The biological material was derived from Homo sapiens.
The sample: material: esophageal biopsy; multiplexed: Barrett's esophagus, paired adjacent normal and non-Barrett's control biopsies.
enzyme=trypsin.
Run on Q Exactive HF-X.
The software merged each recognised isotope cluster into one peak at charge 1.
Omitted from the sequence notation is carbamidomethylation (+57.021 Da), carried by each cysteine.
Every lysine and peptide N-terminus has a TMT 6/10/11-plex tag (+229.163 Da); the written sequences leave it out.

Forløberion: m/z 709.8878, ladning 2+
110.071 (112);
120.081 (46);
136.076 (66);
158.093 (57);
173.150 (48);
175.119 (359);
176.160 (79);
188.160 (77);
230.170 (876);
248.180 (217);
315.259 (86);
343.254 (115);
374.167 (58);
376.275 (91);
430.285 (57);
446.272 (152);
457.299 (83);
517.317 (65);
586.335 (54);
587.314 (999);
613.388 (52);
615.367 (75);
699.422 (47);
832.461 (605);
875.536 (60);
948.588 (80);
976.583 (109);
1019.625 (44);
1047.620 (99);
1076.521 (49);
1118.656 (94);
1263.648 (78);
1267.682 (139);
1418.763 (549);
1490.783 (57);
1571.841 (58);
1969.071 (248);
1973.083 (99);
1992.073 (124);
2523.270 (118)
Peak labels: [(175.119, "y1 +R"), (587.314, "y5"), (1076.521, "y10"), (343.254, "b1 +L"), (430.285, "b2 +S"), (517.317, "b3 +S"), (832.461, "b6 +LSD"), (158.093, "y1-NH3"), (374.167, "y3-NH3"), (699.422, "b5-H2O"), (315.259, "a1"), (1418.763, "parent"), (230.170, "intact tag")]
First choice: LSSLSDPVSER [firm, 99%]
Mods: only the fixed ones
Chemical formula: C57[13C]4H104N15[15N]O22
Bond coverage: 5 of 10
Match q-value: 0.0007
Neutral mass: 1417.761 Da
Stretches of unproven order: L4-D6, P7-E10